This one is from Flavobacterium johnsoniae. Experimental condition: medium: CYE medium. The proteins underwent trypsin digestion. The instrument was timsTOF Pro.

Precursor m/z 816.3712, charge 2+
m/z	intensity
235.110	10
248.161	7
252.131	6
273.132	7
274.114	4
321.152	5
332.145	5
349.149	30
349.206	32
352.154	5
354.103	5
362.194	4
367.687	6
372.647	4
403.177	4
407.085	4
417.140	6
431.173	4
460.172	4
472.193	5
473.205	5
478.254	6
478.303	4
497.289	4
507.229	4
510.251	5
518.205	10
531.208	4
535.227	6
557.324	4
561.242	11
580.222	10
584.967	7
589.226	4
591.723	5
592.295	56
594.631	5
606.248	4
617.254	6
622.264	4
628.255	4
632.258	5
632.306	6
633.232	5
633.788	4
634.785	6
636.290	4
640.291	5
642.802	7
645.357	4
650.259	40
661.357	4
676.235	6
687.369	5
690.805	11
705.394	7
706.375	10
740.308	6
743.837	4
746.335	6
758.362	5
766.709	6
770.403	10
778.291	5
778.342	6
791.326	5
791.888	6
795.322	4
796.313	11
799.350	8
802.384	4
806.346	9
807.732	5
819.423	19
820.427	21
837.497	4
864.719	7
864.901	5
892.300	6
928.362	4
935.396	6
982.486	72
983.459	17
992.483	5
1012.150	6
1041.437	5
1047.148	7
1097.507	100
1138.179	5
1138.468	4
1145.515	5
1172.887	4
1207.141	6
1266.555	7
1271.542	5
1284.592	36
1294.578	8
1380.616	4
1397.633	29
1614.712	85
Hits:
  SFNWDYNINETTK: 0.99
Mods: none | Formula: C73H102N18O25 | Theoretical neutral mass: 1630.7264 Da | Error: +0.9 ppm | Explained intensity: 46% | Bond coverage: 9 of 12 | Protein: TonB-dependent Receptor Plug Domain (SAMN05444388_10978, A0A1M5S0F2) | Position in protein: 371-383 | Protein's organism: Flavobacterium johnsoniae | Observed mass: 1630.728 Da | Stretches of unproven order: S1-F2, N7-I8, T12-K13
Fragment annotation:
* 235.110 = b2
* 248.161 = y2
* 321.152 = a3
* 332.145 = internal-ETT
* 349.149 = b3
* 349.206 = y3
* 478.254 = y4
* 518.205 = b4-NH3
* 535.227 = b4
* 592.295 = y5
* 622.264 = a5
* 632.258 = b5-H2O
* 633.232 = b5-NH3
* 633.788 = y10-NH3(2+)
* 650.259 = b5
* 687.369 = y6-H2O
* 690.805 = y11-NH3(2+)
* 795.322 = b6-H2O
* 802.384 = y7-NH3
* 819.423 = y7
* 982.486 = y8
* 1097.507 = y9
* 1266.555 = y10-NH3
* 1380.616 = y11-NH3
* 1397.633 = y11